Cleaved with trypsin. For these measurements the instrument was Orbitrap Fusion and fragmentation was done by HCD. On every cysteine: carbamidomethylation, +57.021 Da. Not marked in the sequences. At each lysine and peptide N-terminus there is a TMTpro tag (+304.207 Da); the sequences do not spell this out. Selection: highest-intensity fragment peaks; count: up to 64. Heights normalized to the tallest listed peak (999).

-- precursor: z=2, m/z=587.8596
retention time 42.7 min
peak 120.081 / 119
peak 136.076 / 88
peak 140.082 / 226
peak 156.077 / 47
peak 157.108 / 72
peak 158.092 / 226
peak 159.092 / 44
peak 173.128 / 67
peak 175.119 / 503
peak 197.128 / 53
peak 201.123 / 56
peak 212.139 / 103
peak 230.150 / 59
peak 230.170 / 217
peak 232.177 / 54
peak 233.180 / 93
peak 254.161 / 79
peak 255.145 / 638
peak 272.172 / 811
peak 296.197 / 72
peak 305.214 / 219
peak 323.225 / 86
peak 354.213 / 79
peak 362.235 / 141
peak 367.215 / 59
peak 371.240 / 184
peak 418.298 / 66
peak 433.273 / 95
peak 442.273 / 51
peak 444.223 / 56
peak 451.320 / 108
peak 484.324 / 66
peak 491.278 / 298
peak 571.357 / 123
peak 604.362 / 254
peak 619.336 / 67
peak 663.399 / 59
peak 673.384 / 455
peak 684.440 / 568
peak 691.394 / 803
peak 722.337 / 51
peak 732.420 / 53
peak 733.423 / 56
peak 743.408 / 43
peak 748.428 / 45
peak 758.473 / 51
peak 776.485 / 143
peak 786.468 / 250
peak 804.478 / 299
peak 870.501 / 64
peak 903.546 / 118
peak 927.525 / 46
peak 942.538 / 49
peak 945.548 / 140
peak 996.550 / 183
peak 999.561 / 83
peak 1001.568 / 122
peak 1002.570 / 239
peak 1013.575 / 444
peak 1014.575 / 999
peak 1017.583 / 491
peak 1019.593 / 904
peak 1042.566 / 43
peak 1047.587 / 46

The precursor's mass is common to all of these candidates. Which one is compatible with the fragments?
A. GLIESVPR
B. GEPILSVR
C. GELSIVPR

Option C, GELSIVPR. b and y ions matched: 6 for A, 4 for B and 12 for C.

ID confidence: 99%
Matched peaks:
y2 272.172
b4 691.394
y2-NH3 255.145
y6 684.440
y1 175.119
b4-H2O 673.384
b5 804.478
b2 491.278
b3 604.362
b5-H2O 786.468
y1-NH3 158.092
intact tag 305.214
y3 371.240
a5 776.485
b1 362.235
y5 571.357
b6 903.546
y3-NH3 354.213
y2-H2O 254.161
y1-H2O 157.108
internal LS-CO 173.128
y4 484.324
a4 663.399
internal LS 201.123
internal VP 197.128